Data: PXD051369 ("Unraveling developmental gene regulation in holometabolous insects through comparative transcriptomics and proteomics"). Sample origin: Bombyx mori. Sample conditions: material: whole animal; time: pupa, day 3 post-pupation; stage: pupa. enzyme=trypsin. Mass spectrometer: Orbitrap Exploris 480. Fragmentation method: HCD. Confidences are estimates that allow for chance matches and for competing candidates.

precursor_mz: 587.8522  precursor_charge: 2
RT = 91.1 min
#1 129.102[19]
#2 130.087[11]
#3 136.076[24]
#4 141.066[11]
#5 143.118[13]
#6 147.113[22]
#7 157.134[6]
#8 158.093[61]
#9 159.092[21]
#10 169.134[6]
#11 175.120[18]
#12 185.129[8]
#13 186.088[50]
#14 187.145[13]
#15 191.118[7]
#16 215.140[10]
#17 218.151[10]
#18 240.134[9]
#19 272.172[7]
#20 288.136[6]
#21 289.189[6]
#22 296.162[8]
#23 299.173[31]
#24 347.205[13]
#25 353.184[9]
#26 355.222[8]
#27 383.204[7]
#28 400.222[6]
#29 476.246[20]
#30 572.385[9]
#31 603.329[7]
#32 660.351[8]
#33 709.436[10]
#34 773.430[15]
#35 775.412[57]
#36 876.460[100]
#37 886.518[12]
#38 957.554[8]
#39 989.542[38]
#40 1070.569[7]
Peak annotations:
y1 147.113
y2 218.151
y3 289.189
y6 572.385
y7 709.436
y7²⁺ 355.222
b3 296.162
b4 353.184
b6 603.329
b7 660.351
b8 773.430
b9 886.518
b10 957.554
y1-H2O 129.102
y1-NH3 130.087
Peptide call: [-17.0265]-QALGIHGLLAAK (0.99)
Precursor error: +2.4 ppm
Intensity explained: 23%
Backbone bonds with an ion: 9 of 11
Residues whose order the peaks leave open: Q1-L3